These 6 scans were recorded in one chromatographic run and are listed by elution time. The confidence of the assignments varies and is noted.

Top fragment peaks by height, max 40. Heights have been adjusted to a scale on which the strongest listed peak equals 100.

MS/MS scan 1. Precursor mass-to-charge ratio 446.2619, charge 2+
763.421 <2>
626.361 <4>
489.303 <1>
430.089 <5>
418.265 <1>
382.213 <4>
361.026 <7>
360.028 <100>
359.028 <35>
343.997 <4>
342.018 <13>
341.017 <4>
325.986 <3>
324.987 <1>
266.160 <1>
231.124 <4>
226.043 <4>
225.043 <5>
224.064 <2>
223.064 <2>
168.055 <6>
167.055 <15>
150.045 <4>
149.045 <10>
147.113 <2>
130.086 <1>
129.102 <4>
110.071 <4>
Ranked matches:
1. KHHAISAK (90%)
Calculated mass: 890.5086 Da | Backbone bonds with an ion: 5 of 7 | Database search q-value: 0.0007 | Species: Mus musculus
Identified fragments: 129.102 y1-H2O; 110.071 immonium H; 626.361 y6; 382.213 y7++; 763.421 y7; 147.113 y1; 489.303 y5; 130.086 y1-NH3; 418.265 y4; 266.160 b2

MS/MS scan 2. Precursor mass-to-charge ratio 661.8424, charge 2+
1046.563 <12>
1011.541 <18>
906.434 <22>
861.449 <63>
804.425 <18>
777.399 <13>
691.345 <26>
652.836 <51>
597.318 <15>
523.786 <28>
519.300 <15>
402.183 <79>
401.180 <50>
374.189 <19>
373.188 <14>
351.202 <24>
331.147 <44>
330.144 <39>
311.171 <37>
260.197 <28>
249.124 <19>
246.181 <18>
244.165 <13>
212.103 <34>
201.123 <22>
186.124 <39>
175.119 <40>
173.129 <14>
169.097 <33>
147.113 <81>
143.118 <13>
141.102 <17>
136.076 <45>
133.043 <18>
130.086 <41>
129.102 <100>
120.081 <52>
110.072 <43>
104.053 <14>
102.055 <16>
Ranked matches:
1. EFK(cam)GLGDC(cam)LVK (75%)
Identified fragments: 129.102 y1-H2O; 147.113 y1; 861.449 y8; 120.081 immonium F; 652.836 parent-H2O++; 130.086 y1-NH3; 523.786 y9++; 691.345 y6; 249.124 a2; 246.181 y2; 804.425 y7; 133.043 immonium C(cam); 102.055 a1; 519.300 y4; 597.318 y10++; 373.188 int. C(cam)LV; 1046.563 y9

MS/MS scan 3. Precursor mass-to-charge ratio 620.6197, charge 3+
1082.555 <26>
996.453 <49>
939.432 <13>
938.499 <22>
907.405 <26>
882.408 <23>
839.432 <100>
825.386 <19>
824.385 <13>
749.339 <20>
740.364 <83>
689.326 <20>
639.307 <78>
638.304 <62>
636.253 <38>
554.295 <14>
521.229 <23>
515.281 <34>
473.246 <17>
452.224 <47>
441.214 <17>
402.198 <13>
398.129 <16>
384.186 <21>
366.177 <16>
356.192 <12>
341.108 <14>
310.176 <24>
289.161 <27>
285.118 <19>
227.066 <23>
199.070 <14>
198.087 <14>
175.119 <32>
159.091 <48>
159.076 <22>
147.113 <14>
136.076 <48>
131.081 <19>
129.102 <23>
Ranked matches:
1. KGAD(cam)IM(ox)YTGTLDC(cam)WR (25%)
2. K(cam)GADIM(ox)YTGTLDC(cam)WR (10%)
Identified fragments for the first candidate: 136.076 immonium Y; 159.091 immonium W; 636.253 y4; 175.119 y1; 907.405 y7; 521.229 y3; 749.339 y5; 689.326 b6

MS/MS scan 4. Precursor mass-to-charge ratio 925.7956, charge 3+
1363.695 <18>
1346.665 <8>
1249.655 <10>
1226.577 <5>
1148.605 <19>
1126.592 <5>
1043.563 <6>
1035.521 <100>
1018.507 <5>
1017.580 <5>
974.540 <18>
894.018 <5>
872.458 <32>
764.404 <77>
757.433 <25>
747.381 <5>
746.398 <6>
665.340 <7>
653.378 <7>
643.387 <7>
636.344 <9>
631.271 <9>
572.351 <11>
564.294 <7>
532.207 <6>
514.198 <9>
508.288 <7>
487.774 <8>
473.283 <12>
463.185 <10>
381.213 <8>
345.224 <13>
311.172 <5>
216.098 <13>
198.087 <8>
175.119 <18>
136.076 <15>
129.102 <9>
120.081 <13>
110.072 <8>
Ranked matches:
1. VTGLHQQPLC(triox)TSVNTIYDNAVQGLR (85%)
Calculated mass: 2774.3657 Da | Backbone bonds with an ion: 16 of 24 | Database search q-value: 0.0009 | Species: Mus musculus
Identified fragments: 1035.521 y9; 764.404 b7; 872.458 y8; 757.433 y7; 1148.605 y10; 175.119 y1; 1363.695 y12; 974.540 b9; 136.076 immonium Y; 345.224 y3; 216.098 int. NT; 473.283 y4; 572.351 y5; 1249.655 y11; 463.185 int. PLC(triox)T; 636.344 b6; 1346.665 y12-NH3; 487.774 b9++; 110.072 immonium H; 198.087 int. NT-H2O; 643.387 y6; 508.288 b5; 746.398 b7-H2O; 1226.577 b11; 747.381 b7-NH3

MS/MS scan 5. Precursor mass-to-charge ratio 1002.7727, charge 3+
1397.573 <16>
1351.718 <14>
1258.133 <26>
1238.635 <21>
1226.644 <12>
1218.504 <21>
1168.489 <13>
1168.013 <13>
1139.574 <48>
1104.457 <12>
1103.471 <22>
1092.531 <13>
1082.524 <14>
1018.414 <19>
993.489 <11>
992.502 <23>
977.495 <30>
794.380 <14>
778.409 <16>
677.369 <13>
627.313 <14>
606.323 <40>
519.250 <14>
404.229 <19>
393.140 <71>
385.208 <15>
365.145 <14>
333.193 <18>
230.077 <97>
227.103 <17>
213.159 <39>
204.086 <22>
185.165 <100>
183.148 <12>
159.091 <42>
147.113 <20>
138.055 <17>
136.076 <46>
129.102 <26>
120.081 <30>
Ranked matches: no reliable match

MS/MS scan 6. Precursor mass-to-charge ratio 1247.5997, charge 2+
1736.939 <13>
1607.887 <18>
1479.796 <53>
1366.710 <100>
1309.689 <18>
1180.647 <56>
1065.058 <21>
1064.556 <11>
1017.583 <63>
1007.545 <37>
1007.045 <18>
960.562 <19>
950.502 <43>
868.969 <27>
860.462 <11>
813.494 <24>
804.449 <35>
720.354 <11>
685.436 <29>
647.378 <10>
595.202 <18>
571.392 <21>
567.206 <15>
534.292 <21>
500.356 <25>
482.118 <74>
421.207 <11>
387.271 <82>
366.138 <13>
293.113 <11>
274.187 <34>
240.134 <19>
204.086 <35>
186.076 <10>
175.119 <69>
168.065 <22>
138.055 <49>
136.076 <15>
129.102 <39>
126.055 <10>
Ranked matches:
1. TNC(triox)DLYEKLGEYGFQNAILVR (85%)
Calculated mass: 2493.1846 Da | Backbone bonds with an ion: 18 of 20 | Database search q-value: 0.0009 | Species: Mus musculus
Identified fragments: 1366.710 y12; 387.271 y3; 482.118 b4; 175.119 y1; 1017.583 y9; 1180.647 y10; 1479.796 y13; 950.502 y16++; 1007.545 y17++ M+1; 804.449 y14++; 274.187 y2; 685.436 y6; 868.969 y15++; 500.356 y4; 813.494 y7; 571.392 y5; 534.292 int. LYEK; 1065.058 y18++ M+1; 960.562 y8; 1007.045 y17++; 1607.887 y14; 1309.689 y11; 595.202 b5; 567.206 a5; 136.076 immonium Y; 1736.939 y15; 421.207 int. YEK; 1064.556 y18++; 860.462 y15-NH3++; 293.113 int. YE

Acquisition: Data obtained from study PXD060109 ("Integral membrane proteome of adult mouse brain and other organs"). Sample origin: Mus musculus. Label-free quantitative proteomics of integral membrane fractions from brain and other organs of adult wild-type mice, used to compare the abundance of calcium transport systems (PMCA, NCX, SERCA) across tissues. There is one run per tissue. Experimental condition: genotype: wild type; material: lung; extract: integral membrane fraction (carbonate-extracted); time: adult. Digestion of the proteins employed trypsin.